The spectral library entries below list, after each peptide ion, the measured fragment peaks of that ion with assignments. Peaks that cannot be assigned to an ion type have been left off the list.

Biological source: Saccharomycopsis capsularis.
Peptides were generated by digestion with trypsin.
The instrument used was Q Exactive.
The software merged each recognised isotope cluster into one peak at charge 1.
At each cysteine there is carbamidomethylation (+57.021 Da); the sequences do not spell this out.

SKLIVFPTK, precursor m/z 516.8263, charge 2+
120.080,14 (immonium F)
129.102,100 (y1-H2O)
130.086,9 (y1-NH3)
147.112,15 (y1)
185.164,2 (internal-IV-CO)
198.123,6 (b2-H2O)
199.107,8 (b2-NH3)
199.180,5 (internal-LI-CO)
213.160,3 (internal-IV)
216.133,25 (b2)
227.174,8 (internal-LI)
230.149,1 (y2-H2O)
245.128,2 (internal-FP)
248.159,7 (y2)
311.207,10 (b3-H2O)
326.243,5 (internal-LIV)
327.201,7 (y3-H2O)
329.217,14 (b3)
345.212,48 (y3)
442.299,2 (b4)
473.306,2 (y8²⁺)
474.269,2 (y4-H2O)
492.278,18 (y4)
591.347,9 (y5)
704.429,16 (y6)
817.512,21 (y7)
Confidence: firm